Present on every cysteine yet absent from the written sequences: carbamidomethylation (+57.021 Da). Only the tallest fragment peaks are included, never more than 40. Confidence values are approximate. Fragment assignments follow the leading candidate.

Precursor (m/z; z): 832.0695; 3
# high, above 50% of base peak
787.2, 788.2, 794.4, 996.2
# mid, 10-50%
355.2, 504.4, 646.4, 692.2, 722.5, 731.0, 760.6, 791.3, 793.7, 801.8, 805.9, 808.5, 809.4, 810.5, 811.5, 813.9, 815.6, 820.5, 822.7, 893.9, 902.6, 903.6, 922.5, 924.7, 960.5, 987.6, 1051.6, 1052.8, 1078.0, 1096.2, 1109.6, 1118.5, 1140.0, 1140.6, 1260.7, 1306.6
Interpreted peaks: [(504.4, "y4"), (646.4, "y6"), (722.5, "b13^2+"), (787.2, "b14^2+ or y13^2+"), (791.3, "y7-H2O"), (793.7, "y21^3+"), (809.4, "y7"), (893.9, "y15-NH3^2+ or y15-H2O^2+"), (902.6, "y15^2+"), (922.5, "y8"), (924.7, "b16^2+"), (960.5, "b17^2+"), (996.2, "b18^2+"), (1051.6, "y9"), (1052.8, "y18^2+"), (1096.2, "y19^2+"), (1140.0, "y20^2+"), (1306.6, "b12")]
Peptide candidates:
1) DTSSSNVDDRTQHEIYAAPFLK: very strong
PTMs: none
Chemical formula: C107H164N30O39
Theoretical neutral mass: 2493.1772 Da
Mass error: +3.8 ppm
Explained intensity: 48%
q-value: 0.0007
Order not shown by the fragments: S5-V7, D8-Q12, P19-K22

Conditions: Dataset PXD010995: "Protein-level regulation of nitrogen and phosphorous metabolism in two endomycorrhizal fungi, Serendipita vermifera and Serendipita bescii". The sample was taken from Serendipita vermifera MAFF 305830. The peptides result from digestion with trypsin. Fragment tolerance: 0.5 m/z.